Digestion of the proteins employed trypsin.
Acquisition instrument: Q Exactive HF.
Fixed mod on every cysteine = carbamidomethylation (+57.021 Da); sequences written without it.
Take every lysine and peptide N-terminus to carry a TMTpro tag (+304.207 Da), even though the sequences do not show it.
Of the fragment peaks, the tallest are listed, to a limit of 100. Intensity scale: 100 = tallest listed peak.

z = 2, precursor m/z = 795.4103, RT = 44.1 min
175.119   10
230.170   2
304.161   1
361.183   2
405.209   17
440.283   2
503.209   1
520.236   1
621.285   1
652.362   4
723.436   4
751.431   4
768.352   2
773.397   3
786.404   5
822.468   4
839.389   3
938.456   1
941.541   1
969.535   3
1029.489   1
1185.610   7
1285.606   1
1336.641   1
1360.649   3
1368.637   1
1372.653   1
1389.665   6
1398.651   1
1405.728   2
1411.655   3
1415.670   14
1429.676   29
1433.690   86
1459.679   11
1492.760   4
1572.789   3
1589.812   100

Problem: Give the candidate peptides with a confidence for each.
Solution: PSYVAFTDTER - near certain

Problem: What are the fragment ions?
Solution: 175.119 is y(1); 304.161 is y(2); 405.209 is y(3); 503.209 is y(4)-NH3; 520.236 is y(4); 621.285 is y(5); 652.362 is b(3); 723.436 is a(4); 751.431 is b(4); 768.352 is y(6); 786.404 is parent-H2O 2+; 822.468 is b(5); 839.389 is y(7); 938.456 is y(8); 941.541 is a(6); 969.535 is b(6); 1185.610 is b(8); 1589.812 is parent

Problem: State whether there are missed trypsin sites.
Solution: Zero.

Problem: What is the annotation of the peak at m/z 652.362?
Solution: m/z 652.362 = b(3); the first 3 residues (PSY), charge 1+.

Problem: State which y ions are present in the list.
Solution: y1, y2, y3, y4, y5, y6, y7 and y8.

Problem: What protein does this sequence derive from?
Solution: Heat shock 70 kDa protein 1B (Hspa1b, P0DMW1), residues 39 to 49; number of other genes with the same peptide: 8.